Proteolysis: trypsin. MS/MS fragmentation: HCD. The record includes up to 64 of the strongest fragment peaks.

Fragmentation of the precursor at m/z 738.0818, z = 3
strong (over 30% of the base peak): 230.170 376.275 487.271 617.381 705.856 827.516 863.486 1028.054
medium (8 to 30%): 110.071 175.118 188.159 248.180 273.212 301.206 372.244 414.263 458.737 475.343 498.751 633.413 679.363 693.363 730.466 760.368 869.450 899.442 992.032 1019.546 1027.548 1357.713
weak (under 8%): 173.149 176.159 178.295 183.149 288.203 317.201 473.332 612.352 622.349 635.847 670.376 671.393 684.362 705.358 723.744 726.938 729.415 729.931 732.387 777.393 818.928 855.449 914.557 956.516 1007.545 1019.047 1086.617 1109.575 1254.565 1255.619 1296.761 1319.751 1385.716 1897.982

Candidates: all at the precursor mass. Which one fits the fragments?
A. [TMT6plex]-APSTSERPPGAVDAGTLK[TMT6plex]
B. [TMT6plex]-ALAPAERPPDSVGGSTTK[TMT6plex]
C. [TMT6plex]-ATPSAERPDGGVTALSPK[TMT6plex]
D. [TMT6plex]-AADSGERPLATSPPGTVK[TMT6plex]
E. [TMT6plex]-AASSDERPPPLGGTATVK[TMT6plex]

Choose D, [TMT6plex]-AADSGERPLATSPPGTVK[TMT6plex].

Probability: 0.99
Annotation:
ion	m/z
whole tag	230.170
a1	273.212
b1	301.206
b2	372.244
y1	376.275
y6++	414.263
b7++	458.737
y2	475.343
b3	487.271
b8-NH3++	498.751
y4	633.413
b12-H2O++	684.362
b12++	693.363
y12++	726.938
y5	730.466
b6	760.368
b15++	818.928
y6	827.516
y15++	863.486
b16++	869.450
b7-NH3	899.442
y7	914.557
y17++	956.516
b9-NH3	1109.575
y11	1296.761
b12	1385.716